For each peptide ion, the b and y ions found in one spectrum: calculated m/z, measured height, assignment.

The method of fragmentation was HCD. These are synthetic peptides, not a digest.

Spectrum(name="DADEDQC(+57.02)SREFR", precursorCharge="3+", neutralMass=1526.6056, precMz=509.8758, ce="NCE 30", msms={175.119: (40, "y1"), 187.071: (180, "b2"), 302.098: (50, "b3"), 322.187: (110, "y2"), 347.685: (20, "y5 2+"), 427.701: (50, "y6 2+"), 451.230: (10, "y3"), 491.730: (250, "y7 2+"), 549.243: (270, "y8 2+"), 613.765: (420, "y9 2+"), 671.278: (999, "y10 2+"), 706.797: (40, "y11 2+")})

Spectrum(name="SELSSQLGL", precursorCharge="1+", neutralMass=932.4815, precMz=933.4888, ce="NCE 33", msms={189.123: (130, "y2"), 217.082: (999, "b2"), 302.207: (160, "y3"), 330.166: (739, "b3"), 417.198: (420, "b4"), 504.230: (70, "b5"), 632.289: (120, "b6"), 745.373: (190, "b7")})

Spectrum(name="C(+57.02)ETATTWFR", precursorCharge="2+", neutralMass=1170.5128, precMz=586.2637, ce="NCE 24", msms={175.119: (40, "y1"), 290.081: (579, "b2"), 322.187: (50, "y2"), 391.128: (250, "b3"), 462.165: (40, "b4"), 508.267: (60, "y3"), 609.314: (200, "y4"), 710.362: (370, "y5"), 781.399: (400, "y6"), 882.447: (999, "y7"), 1011.489: (80, "y8")})

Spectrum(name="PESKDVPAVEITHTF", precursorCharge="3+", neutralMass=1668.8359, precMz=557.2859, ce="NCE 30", msms={166.086: (639, "y1"), 227.103: (320, "b2"), 267.134: (290, "y2"), 279.132: (70, "b5 2+"), 309.666: (50, "y5 2+"), 314.135: (90, "b3"), 328.666: (200, "b6 2+"), 377.193: (230, "b7 2+"), 404.193: (480, "y3"), 412.711: (999, "b8 2+"), 423.721: (110, "y7 2+"), 442.230: (150, "b4"), 459.240: (80, "y8 2+"), 462.245: (350, "b9 2+"), 505.241: (490, "y4"), 507.766: (579, "y9 2+"), 526.767: (260, "b10 2+"), 618.325: (529, "y5"), 633.832: (70, "b12 2+"), 656.325: (809, "b6"), 702.362: (40, "b13 2+"), 722.378: (100, "y13 2+"), 747.367: (989, "y6"), 753.378: (80, "b7"), 786.899: (100, "y14 2+"), 824.415: (619, "b8"), 846.436: (500, "y7"), 917.473: (280, "y8"), 923.483: (110, "b9"), 1014.525: (300, "y9"), 1052.526: (110, "b10")})

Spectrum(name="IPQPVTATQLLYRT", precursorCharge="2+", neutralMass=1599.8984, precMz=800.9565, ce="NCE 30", msms={120.066: (10, "y1"), 211.144: (160, "b2"), 339.203: (220, "b3"), 436.255: (30, "b4"), 535.324: (30, "b5"), 631.859: (250, "y11 2+"), 636.372: (20, "b6"), 695.888: (30, "y12 2+"), 741.427: (20, "b13 2+"), 744.414: (300, "y13 2+"), 894.504: (110, "y7"), 965.541: (110, "y8"), 1066.589: (220, "y9"), 1165.658: (70, "y10"), 1262.710: (999, "y11"), 1390.769: (150, "y12"), 1487.822: (20, "y13")})

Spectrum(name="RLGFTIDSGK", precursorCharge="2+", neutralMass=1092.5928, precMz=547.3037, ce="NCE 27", msms={147.113: (190, "y1"), 204.134: (200, "y2"), 270.192: (10, "b2"), 291.166: (999, "y3"), 402.224: (10, "b7 2+"), 406.193: (100, "y4"), 474.282: (40, "b4"), 519.277: (40, "y5"), 575.330: (80, "b5"), 620.325: (30, "y6"), 688.414: (90, "b6"), 803.441: (649, "b7"), 824.415: (20, "y8"), 890.473: (100, "b8"), 937.499: (20, "y9"), 947.495: (160, "b9")})

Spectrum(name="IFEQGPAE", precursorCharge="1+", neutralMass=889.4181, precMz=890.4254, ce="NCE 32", msms={148.060: (40, "y1"), 219.098: (120, "y2"), 261.160: (619, "b2"), 316.150: (999, "y3"), 373.172: (799, "y4"), 390.202: (310, "b3"), 501.230: (160, "y5"), 518.261: (90, "b4"), 575.282: (140, "b5")})

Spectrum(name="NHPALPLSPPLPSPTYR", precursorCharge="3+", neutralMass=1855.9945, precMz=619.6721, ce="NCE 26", msms={252.109: (30, "b2"), 315.672: (30, "b6 2+"), 360.687: (60, "y6 2+"), 415.730: (20, "b8 2+"), 464.256: (40, "b9 2+"), 465.756: (20, "y8 2+"), 512.782: (40, "b10 2+"), 514.282: (999, "y9 2+"), 533.283: (140, "b5"), 536.283: (20, "y4"), 557.798: (30, "y10 2+"), 623.315: (10, "y5"), 720.367: (240, "y6"), 743.420: (70, "b7"), 830.452: (260, "b8"), 833.452: (30, "y7"), 930.504: (180, "y8"), 1027.557: (50, "y9"), 1137.641: (30, "b11")})

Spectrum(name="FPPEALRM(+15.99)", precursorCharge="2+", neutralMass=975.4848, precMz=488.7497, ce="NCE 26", msms={166.053: (80, "y1"), 245.128: (260, "b2"), 366.689: (150, "y6 2+"), 415.215: (769, "y7 2+"), 506.276: (40, "y4"), 635.318: (40, "y5"), 732.371: (999, "y6"), 829.424: (20, "y7")})